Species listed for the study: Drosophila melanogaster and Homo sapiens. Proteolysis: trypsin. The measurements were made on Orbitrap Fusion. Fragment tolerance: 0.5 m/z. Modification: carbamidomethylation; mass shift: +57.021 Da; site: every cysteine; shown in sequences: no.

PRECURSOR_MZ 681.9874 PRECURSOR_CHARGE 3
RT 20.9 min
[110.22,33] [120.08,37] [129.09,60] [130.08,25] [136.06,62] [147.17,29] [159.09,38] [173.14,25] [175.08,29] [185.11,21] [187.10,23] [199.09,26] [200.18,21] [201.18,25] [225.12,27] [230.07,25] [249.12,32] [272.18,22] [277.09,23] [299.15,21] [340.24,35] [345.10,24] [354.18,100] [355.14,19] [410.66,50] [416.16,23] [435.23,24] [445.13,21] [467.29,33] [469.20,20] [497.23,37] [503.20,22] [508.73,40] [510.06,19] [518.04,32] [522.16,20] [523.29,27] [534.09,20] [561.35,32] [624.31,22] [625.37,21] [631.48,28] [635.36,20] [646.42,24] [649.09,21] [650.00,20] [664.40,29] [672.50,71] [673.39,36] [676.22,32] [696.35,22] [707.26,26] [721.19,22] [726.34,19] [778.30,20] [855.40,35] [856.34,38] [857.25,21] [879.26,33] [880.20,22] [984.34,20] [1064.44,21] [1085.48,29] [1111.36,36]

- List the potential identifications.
  HSLMTHLLTMTDNSDAEK
Conf.: near certain, 99%

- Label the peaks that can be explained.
  147.17 y1
778.30 y7
879.26 y8
1111.36 y10
225.12 b2
469.20 b4
707.26 b6
354.18 b6++
410.66 b7++
467.29 b8++
518.04 b9++
129.09 y1-H2O
445.13 y4-NH3
508.73 b9-H2O++
676.22 p-H2O+++
110.22 Imm-H
880.20 y8 isotope